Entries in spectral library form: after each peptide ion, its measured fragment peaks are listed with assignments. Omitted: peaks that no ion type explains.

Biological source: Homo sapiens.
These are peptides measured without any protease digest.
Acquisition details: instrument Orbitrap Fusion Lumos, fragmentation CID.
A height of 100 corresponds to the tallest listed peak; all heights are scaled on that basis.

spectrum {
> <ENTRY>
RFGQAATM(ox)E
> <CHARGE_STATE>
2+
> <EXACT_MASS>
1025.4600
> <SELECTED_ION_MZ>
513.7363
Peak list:
231.098  11 <y2-64>
295.095  46 <y2>
396.142  76 <y3>
431.205  66 <b8-18(2+)>
440.211  49 <b8(2+)>
481.736  17 <p-64(2+)>
489.254  21 <b4>
538.218  21 <y5>
560.293  43 <b5>
631.328  100 <b6>
732.378  62 <b7>
879.413  43 <b8>
}
Estimated confidence: confident

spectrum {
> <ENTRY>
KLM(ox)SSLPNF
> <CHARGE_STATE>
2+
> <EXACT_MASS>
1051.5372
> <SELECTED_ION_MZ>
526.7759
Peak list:
166.086  3 <y1>
212.102  4 <internal-PN>
280.129  3 <y2>
360.154  5 <y3-17>
377.181  85 <y3>
389.221  6 <b3>
444.235  6 <b8(2+)>
476.255  2 <b4>
490.264  7 <y4>
494.775  2 <p-64(2+)>
563.284  8 <b5>
612.370  1 <b6-64>
658.359  4 <b6-18>
664.329  6 <y6>
676.369  100 <b6>
773.423  4 <b7>
887.464  18 <b8>
907.425  2 <y8-17>
}
Estimated confidence: confident

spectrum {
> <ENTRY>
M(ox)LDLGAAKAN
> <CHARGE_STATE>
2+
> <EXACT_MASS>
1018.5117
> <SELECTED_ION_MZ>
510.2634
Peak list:
204.097  8 <y2>
233.132  15 <a2>
261.126  25 <b2>
332.193  23 <y3>
358.142  7 <b3-18>
376.153  43 <b3>
403.230  28 <y4>
444.238  19 <b9(2+)>
461.243  21 <a4>
474.267  9 <y5>
478.264  23 <p-64(2+)>
489.234  61 <b4>
531.287  100 <y6>
546.253  6 <b5>
617.296  23 <b6>
644.374  37 <y7>
688.333  20 <b7>
759.400  51 <y8>
816.434  29 <b8>
887.467  27 <b9>
}
Estimated confidence: confident